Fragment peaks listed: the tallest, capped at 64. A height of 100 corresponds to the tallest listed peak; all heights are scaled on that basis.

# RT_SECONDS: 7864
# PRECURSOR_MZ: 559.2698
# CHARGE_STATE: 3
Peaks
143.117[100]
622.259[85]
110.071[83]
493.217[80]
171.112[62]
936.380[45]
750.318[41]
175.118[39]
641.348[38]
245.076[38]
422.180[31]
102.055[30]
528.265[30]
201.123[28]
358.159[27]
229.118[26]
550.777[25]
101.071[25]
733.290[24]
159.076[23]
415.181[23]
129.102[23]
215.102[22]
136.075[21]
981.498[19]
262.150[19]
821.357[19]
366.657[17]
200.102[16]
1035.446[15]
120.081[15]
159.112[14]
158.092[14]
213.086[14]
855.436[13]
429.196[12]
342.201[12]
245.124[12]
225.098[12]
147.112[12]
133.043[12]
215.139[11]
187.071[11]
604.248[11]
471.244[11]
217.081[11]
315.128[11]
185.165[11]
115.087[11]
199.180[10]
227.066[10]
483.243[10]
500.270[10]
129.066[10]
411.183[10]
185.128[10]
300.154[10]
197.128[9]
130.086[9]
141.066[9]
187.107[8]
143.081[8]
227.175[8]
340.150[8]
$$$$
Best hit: AVEDLLVDAQEAC(+57.02)SR [firm, 99%]
Monoisotopic mass: 1674.7883 Da | Error: -0.4 ppm | Matched intensity: 76% | Bond coverage: 13 of 14 | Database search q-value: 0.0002 | Protein match: BMA-TLN-1, isoform a (bma-tln-1, A0A0J9Y905) | Protein's organism: Brugia malayi | Observed mass: 1674.788 Da | Residues the ladder does not order: A1-V2
Identified fragments: Q immonium 101.071; E immonium 102.055; C(cam) immonium 133.043; a_2 143.117; y_1-NH3 158.092; int DA-CO 159.076; b_2 171.112; y_1 175.118; int DA 187.071; int VD-CO 187.107; int LL-CO 199.180; int AQ 200.102; int VE-CO 201.123; int VD 215.102; int ED-CO 217.081; int ED-H2O 227.066; int LL 227.175; int VE 229.118; int ED 245.076; y_2-NH3 245.124; y_2 262.150; b_3 300.154; int DAQ 315.128; int EDL-H2O 340.150; int DLL 342.201; int EDL 358.159; y_6-H2O++ 366.657; y_7++ 411.183; b_4 415.181; y_3 422.180; int EDLL 471.244; y_4 493.217; a_5 500.270; b_5 528.265; y_5-H2O 604.248; y_5 622.259; b_6 641.348; y_6-NH3 733.290; y_6 750.318; y_7 821.357; b_8 855.436; y_8 936.380; y_9 1035.446

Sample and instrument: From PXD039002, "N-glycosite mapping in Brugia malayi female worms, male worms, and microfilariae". Origin (species): Brugia malayi. Recorded for this sample: material: whole worms; time: adult male; treatment: PNGase F deglycosylation in 18O water; extract: total tryptic peptides (no enrichment). Proteolysis was carried out with trypsin. Instrument for these spectra: Q Exactive.